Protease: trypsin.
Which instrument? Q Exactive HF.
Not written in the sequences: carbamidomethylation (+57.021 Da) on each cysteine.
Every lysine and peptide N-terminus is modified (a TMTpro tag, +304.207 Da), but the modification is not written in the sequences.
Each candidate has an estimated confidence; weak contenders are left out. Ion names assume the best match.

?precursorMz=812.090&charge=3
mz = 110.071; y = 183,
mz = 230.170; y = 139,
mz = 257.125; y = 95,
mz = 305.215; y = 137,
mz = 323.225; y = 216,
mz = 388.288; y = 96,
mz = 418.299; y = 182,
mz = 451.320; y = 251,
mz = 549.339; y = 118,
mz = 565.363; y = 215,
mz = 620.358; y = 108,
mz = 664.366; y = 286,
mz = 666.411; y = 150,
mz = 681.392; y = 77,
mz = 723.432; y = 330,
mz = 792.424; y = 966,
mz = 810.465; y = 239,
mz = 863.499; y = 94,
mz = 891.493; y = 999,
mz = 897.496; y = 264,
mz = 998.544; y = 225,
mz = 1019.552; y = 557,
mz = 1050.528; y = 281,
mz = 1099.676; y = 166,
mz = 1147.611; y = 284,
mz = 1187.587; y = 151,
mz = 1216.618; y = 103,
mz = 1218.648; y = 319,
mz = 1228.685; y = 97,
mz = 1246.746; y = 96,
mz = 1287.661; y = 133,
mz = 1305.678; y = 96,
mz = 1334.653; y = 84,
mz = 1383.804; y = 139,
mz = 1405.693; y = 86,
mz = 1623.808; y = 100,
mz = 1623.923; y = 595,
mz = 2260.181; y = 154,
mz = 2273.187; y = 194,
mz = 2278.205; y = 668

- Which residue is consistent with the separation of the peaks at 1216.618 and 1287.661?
  The gap equals 71.043 and corresponds to alanine (A), which has a residue mass of 71.037.

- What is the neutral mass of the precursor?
  2433.248 Da, calculated as (m/z − 1.00728) × 3.

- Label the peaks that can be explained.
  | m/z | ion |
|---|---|
| 257.125 | QQ internal |
| 305.215 | tag ion |
| 418.299 | b1 |
| 451.320 | y1 |
| 549.339 | b2 |
| 565.363 | y2 |
| 664.366 | b3 |
| 666.411 | y3 |
| 723.432 | y4 |
| 792.424 | b4 |
| 810.465 | y5 |
| 863.499 | a5 |
| 891.493 | b5 |
| 897.496 | y6 |
| 998.544 | y7 |
| 1019.552 | b6 |
| 1147.611 | b7 |
| 1216.618 | y9 |
| 1218.648 | b8 |
| 1287.661 | y10 |
| 1305.678 | b9 |

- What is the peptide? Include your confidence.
  IMDQVQQASMTSSGTNK
Reliability: near certain, 99%
Runners-up: none in contention

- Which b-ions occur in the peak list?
  b1, b2, b3, b4, b5, b6, b7, b8 and b9.